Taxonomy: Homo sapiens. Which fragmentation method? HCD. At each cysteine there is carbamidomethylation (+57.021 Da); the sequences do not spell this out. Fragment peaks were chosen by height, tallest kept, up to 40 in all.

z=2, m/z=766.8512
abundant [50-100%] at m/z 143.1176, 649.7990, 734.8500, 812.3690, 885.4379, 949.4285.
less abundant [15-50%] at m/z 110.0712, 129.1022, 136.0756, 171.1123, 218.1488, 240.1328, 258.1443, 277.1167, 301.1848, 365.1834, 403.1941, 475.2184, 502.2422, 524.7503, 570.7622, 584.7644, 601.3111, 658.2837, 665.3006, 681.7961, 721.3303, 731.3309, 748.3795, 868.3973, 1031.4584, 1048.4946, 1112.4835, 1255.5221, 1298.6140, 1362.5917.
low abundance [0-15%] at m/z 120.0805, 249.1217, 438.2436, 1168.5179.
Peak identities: y2 +AK = 218.15, y3 +M[Oxidation] = 365.18, y4 +H = 502.24, y5 +Y = 665.30, y6 +F = 812.37, y7 +H = 949.43, y7²⁺ = 475.22, y8 +Y = 1112.48, y10 +SY = 1362.59, y10²⁺ = 681.80, y11²⁺ +V = 731.33, b2 +AV = 171.11, b3 +S = 258.14, b6 +YYH = 721.33, b7 +F = 868.40, b8 +Y = 1031.46, b9 +H = 1168.52, b9²⁺ = 584.76, b10²⁺ +M[Oxidation] = 658.28, y1-H2O = 129.10, y3-CH4SO = 301.18, y4-CH4SO = 438.24, y5-CH4SO = 601.31, y6-CH4SO = 748.38, y7-CH4SO = 885.44, y8-CH4SO = 1048.49, y10-CH4SO²⁺ = 649.80, b3-H2O = 240.13, b4-H2O = 403.19, a2 = 143.12, parent-CH4SO²⁺ = 734.85, H immonium = 110.07, F immonium = 120.08, Y immonium = 136.08
Ranking:
* AVSYYHFYHM[Oxidation]AK (99%)
Modified residues: oxidation on M10
Calculated mass: 1531.6918 Da
Error: -2.6 ppm
Stretches of unproven order: A11-K12